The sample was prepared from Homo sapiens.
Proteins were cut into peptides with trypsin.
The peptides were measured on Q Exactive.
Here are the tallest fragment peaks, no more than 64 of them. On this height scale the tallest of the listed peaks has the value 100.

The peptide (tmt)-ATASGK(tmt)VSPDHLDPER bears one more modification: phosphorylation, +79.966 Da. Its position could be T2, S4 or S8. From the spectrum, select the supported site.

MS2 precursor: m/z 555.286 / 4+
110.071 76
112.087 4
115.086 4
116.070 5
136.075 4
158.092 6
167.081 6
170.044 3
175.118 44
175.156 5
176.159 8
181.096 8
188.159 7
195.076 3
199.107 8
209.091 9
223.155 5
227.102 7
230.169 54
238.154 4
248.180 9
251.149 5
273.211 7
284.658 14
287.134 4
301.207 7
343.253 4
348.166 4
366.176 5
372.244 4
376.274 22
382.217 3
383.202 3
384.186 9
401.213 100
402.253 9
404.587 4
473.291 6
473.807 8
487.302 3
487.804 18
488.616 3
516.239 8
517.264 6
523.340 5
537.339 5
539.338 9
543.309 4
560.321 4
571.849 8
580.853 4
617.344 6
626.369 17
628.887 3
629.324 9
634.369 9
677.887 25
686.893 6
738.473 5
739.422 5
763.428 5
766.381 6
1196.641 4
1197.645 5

The modification resides on S8; written in full, (tmt)-ATASGK(tmt)VS(ph)PDHLDPER. Fits S8, not S4: b6^2 at 487.804, b7^2 at 537.339 and b5 at 617.344. Checked against b2 at 402.253, b3 at 473.291 and b6^2 at 487.804: S8 fits, no fit for T2.

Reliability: 99%
Matched peaks: 110.071 [imm(H)], 112.087 [imm(R-NH3)], 158.092 [y1-NH3], 175.118 [y1], 199.107 [PE-CO internal], 209.091 [PE-H2O internal], 223.155 [HL-CO internal], 227.102 [PE internal], 230.169 [intact tag], 251.149 [HL internal], 273.211 [a1], 287.134 [y2-NH3], 301.207 [b1], 366.176 [DHL internal], 383.202 [y3-H2O], 384.186 [y3-NH3], 401.213 [y3], 402.253 [b2], 473.291 [b3], 487.804 [b6^2], 516.239 [y4], 537.339 [b7^2], 560.321 [b4], 571.849 [b8-H3PO4^2], 617.344 [b5], 629.324 [y5], 677.887 [b10-H3PO4^2], 766.381 [y6]